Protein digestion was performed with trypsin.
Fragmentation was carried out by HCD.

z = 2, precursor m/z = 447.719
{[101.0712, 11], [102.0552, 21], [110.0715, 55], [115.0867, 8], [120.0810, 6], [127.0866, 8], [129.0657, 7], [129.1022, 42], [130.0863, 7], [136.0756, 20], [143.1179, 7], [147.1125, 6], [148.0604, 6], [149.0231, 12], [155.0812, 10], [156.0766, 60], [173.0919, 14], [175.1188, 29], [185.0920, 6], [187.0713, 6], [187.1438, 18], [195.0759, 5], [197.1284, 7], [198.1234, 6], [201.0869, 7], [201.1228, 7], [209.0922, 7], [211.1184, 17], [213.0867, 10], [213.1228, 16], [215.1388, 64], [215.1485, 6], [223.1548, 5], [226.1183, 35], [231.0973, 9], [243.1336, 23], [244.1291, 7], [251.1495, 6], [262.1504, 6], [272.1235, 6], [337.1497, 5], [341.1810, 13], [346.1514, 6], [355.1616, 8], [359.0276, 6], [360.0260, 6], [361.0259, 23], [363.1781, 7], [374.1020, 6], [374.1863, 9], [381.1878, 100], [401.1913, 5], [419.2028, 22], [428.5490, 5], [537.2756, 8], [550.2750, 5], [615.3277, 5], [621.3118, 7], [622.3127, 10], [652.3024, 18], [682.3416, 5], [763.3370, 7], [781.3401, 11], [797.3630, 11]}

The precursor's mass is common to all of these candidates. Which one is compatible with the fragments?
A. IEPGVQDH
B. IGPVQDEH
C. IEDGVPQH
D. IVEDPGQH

C - IEDGVPQH.

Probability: 98%
Ion assignments: {"101.0712": "immonium Q", "102.0552": "immonium E", "110.0715": "immonium H", "156.0766": "y1+", "215.1388": "a2+", "243.1336": "b2+", "272.1235": "internal DGV", "363.1781": "y3-H2O+", "381.1878": "y3+", "537.2756": "y5+", "652.3024": "y6+", "763.3370": "y7-H2O+", "781.3401": "y7+"}